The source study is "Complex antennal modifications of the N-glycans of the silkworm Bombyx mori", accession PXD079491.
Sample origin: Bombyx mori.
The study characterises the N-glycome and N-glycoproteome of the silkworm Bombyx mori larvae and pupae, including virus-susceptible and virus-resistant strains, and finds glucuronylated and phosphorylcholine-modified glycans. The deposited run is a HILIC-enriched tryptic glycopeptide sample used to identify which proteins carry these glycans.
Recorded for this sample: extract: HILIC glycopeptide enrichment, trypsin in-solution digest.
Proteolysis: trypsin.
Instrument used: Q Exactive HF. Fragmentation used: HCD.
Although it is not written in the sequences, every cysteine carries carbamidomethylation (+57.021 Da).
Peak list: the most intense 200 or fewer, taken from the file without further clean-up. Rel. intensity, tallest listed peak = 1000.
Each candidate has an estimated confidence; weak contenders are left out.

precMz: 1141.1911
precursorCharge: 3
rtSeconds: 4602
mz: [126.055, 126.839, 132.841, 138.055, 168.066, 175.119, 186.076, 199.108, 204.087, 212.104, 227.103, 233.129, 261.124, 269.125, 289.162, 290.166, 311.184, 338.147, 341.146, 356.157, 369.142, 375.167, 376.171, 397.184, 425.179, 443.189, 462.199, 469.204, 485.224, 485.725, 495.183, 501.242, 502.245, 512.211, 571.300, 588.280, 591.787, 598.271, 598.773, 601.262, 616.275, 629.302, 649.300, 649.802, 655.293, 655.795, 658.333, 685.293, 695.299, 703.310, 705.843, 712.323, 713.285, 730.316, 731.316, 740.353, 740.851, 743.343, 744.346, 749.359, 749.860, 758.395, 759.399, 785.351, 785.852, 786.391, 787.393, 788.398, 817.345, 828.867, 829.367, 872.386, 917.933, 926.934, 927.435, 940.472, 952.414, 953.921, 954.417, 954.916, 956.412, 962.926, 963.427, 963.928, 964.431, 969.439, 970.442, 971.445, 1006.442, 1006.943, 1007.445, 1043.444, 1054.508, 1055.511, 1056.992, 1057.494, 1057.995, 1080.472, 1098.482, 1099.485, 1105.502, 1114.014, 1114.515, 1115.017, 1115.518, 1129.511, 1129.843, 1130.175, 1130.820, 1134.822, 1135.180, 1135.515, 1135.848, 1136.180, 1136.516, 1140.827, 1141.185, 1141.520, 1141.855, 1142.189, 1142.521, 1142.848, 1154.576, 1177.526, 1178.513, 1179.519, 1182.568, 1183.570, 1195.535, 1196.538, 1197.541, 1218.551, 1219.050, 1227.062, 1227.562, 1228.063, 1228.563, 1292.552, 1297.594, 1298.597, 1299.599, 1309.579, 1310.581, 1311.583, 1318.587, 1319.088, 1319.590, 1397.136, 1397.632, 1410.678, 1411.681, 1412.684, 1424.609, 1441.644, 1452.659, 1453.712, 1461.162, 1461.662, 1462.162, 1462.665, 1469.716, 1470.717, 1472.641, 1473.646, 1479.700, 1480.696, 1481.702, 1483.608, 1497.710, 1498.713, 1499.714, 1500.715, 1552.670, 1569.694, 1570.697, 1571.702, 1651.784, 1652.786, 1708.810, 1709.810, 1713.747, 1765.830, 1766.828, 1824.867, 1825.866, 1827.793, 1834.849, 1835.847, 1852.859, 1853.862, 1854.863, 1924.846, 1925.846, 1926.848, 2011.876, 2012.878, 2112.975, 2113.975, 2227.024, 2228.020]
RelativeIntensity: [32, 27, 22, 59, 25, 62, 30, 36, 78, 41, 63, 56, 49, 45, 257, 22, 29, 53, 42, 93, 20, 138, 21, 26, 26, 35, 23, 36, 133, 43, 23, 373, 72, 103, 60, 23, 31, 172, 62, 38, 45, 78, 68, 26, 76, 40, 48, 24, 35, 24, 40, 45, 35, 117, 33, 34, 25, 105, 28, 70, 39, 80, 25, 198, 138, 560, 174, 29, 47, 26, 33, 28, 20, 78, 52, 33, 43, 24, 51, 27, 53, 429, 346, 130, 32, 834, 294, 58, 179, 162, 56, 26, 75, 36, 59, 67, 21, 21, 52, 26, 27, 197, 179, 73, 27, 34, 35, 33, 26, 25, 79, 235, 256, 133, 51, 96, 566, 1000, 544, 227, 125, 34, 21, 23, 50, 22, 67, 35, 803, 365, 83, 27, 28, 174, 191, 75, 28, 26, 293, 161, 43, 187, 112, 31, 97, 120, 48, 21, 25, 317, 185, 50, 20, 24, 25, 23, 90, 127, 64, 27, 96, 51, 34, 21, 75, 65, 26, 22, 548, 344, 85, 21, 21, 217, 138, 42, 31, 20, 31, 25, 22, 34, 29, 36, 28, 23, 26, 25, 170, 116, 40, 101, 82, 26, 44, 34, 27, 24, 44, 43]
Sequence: no reliable match
Observed mass: 3420.551 Da